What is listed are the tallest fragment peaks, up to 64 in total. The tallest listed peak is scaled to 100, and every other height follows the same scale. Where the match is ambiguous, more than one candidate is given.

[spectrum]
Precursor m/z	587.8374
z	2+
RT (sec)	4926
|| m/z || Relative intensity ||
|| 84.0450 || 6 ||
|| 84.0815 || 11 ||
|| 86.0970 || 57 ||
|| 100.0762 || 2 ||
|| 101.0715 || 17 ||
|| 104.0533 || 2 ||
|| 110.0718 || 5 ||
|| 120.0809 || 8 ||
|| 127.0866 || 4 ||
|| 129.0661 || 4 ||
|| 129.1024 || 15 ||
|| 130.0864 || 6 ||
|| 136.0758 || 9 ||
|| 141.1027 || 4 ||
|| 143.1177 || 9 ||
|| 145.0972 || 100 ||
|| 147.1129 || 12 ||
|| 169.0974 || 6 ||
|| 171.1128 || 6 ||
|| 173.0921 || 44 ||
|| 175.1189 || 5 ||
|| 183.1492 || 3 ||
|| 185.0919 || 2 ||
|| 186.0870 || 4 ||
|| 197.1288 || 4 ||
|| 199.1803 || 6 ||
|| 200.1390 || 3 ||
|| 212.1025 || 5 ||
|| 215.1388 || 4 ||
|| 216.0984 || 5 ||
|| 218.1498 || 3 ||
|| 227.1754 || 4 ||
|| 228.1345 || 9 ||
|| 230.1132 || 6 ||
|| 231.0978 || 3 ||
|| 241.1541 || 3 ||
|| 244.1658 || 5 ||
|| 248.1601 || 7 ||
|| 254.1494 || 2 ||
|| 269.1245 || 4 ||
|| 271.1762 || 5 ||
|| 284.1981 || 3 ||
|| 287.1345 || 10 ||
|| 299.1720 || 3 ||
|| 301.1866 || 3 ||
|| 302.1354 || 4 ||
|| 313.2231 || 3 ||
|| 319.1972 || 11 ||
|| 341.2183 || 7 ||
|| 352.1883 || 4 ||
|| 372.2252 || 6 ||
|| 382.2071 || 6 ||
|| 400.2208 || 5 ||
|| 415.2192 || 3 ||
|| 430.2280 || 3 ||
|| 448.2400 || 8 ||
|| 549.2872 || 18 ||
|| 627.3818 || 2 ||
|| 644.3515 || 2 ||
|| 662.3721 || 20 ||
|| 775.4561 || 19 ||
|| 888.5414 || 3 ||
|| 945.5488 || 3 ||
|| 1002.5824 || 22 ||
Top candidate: TAGGLLLTEATK (confidence 99%)
Mods: none | Elemental formula: C51H91N13O18 | Calculated monoisotopic mass: 1173.6605 Da | Precursor mass error: -0.2 ppm | Intensity explained: 84% | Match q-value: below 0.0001
Matched peaks: 147.11 y1; 248.16 y2; 319.20 y3; 448.24 y4; 549.29 y5; 662.37 y6; 775.46 y7; 888.54 y8; 1002.58 y10; 173.09 b2; 230.11 b3; 287.13 b4; 400.22 b5; 129.10 y1-H2O; 130.09 y1-NH3; 301.19 y3-H2O; 430.23 y4-H2O; 212.10 b3-H2O; 269.12 b4-H2O; 382.21 b5-H2O; 145.10 a2; 372.23 a5; 101.07 internal-AG-CO; 129.07 internal-AG; 143.12 internal-GL-CO; 171.11 internal-GL; 186.09 internal-AGG; 197.13 internal-LT-H2O; 199.18 internal-LL-CO; 215.14 internal-LT; 227.18 internal-LL; 228.13 internal-GGL; 231.10 internal-TE; 284.20 internal-GLL; 299.17 internal-AGGL; 302.14 internal-TEA; 341.22 internal-GGLL; 415.22 internal-LTEA; 84.05 imm. E-H2O; 84.08 imm. K-NH3; 86.10 imm. L/I

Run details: Material from Glycine max was analysed. Sample conditions: material: leaf; setting: growth chamber, vermiculite; time: 28 days after planting. Proteolytic enzyme: trypsin. Measured on Q Exactive HF.